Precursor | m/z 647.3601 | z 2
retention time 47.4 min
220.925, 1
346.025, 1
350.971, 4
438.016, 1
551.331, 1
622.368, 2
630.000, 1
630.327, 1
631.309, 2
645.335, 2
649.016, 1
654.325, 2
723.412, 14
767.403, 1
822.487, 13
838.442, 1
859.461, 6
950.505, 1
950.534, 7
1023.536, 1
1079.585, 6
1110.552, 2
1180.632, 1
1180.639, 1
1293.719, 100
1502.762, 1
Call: LTEQVTATFKR (prob. 0.99)
Mods: none
Formula: C57H96N16O18
Calculated mass: 1292.7089 Da
Cleavages seen: 7 of 10
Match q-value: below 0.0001
Order not fixed by the main ion series: T8-R11
Peak assignments:
551.331	y4
622.368	y5
723.412	y6
822.487	y7
950.534	y8
1079.585	y9
1180.632	y10
1293.719	precursor

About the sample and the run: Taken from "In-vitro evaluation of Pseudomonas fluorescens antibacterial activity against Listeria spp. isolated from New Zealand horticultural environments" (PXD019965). Species sampled: Pseudomonas fluorescens. The sample: material: cells; medium: BHI broth; time: 24 h growth; extract: whole-cell lysate, tryptic digest. The protease here was trypsin. The instrument used was TripleTOF 6600.